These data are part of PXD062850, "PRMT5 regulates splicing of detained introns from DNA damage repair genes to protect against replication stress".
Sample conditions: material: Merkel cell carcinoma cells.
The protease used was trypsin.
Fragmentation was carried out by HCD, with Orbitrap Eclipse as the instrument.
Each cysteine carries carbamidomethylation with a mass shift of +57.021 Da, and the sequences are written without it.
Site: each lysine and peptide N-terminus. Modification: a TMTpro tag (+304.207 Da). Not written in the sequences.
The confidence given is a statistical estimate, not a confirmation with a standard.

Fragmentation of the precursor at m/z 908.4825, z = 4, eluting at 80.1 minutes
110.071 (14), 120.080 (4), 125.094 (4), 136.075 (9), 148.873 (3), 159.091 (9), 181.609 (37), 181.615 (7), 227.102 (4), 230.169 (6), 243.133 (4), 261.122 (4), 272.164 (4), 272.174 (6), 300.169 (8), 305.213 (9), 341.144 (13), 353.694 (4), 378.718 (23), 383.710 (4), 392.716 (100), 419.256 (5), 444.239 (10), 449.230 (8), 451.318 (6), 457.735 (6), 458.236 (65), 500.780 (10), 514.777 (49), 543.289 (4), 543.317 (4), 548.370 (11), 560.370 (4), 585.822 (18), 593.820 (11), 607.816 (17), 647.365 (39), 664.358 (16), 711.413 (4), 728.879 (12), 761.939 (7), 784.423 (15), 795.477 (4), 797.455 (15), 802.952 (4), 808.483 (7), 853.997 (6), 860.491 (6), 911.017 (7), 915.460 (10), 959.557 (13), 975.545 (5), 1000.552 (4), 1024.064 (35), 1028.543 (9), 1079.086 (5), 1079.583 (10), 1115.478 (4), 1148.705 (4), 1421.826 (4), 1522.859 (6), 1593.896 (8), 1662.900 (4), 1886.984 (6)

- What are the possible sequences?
  1) NIDHMLWLEQPENIATCIALRPYPK [90%]

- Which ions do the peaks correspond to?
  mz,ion
451.318,y(1) +K
548.370,y(2) +P
808.483,y(4) +PY
1148.705,y(7) +ALR
1421.826,y(9) +CI
711.413,y(9)++
1522.859,y(10) +T
761.939,y(10)++
1593.896,y(11) +A
797.455,y(11)++
853.997,y(12)++ +I
911.017,y(13)++ +N
975.545,y(14)++ +E
1024.064,y(15)++ +P
419.256,b(1) +N
647.365,b(3) +ID
784.423,b(4) +H
392.716,b(4)++
915.460,b(5) +M
458.236,b(5)++
1028.543,b(6) +L
514.777,b(6)++
607.816,b(7)++ +W
664.358,b(8)++ +L
728.879,b(9)++ +E
1079.086,y(16)-H2O++
1079.583,y(16)-NH3++
383.710,b(4)-H2O++
449.230,b(5)-H2O++
1000.552,a(6)
227.102,int PE
243.133,int LE
261.122,int PY
272.174,int LW-CO
300.169,int LW
341.144,int PEN
110.071,H immonium
136.075,Y immonium
159.091,W immonium
305.213,intact tag

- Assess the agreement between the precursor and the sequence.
  From the calculated m/z, 908.4910, an error of -9.3 ppm follows.

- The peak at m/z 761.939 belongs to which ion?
  Ion y(10)++ is the peak at m/z 761.939: the last 10 residues (TCIALRPYPK), charge 2+.

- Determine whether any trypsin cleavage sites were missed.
  Count: 0.